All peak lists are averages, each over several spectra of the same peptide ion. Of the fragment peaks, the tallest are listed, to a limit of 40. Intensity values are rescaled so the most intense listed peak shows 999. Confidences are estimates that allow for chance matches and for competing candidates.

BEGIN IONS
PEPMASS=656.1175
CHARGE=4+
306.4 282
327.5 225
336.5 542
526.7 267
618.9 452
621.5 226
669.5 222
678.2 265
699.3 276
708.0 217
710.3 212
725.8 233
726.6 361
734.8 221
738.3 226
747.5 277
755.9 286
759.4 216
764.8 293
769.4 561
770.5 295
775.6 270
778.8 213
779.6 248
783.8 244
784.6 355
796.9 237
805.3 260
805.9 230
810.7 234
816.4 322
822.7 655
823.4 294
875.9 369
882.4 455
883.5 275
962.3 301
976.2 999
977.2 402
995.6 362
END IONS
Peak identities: 336.5 y(5)++, 708.0 y(11)++, 725.8 b(13)++, 738.3 y(18)+++, 764.8 y(12)++, 769.4 b(7), 770.5 b(7) isotope, 823.4 y(20)+++, 882.4 b(8), 883.5 b(8) isotope, 976.2 b(17)++, 995.6 b(9)
Putative peptide: GPVREDDILVLLESEREARRLR, probability 99%
Mods: none | Molecular formula: C111H193N37O36 | Calculated monoisotopic mass: 2620.4409 Da | Residues whose order the peaks leave open: G1-P2, V3-R4, E5-D7, L12-E13, S14-E17, A18-R22

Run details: The sample originates from Schizosaccharomyces pombe. The spectra were recorded with CID fragmentation. The fragment scans are low resolution (about ±0.5 m/z).